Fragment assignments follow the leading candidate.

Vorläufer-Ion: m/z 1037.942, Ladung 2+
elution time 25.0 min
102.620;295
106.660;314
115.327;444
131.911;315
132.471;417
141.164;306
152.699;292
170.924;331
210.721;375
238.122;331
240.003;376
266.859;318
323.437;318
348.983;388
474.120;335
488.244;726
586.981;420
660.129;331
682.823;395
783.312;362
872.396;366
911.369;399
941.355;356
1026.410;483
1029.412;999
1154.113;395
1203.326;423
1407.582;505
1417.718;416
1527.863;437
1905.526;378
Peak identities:
1029.412 precursor-NH3(2+)
488.244 y4
1407.582 y14
1026.410 b9
911.369 b8
783.312 b7
First choice: MGEVNHDQDAAGSSSTPESR
Estimated confidence: 0.90
Formula: C80H127N27O36S
Calculated mass: 2073.8658 Da
Bonds covered: 5 of 19
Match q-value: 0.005
Observed mass: 2073.869 Da
Residues the ladder does not order: M1-H6, A10-T16, P17-R20

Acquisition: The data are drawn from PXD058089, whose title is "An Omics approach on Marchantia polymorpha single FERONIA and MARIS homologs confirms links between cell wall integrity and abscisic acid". Taxon: Marchantia polymorpha. Experimental condition: run type: fraction series; material: thallus with rhizoids; pooled conditions: Tak-1, Tak-2, Mpfer-1, Mpmri-1; extract: strong cation exchange fractionation; fraction: SCX fraction 6. Protease: trypsin. The instrument in this experiment was Q Exactive Plus; ions were fragmented by HCD.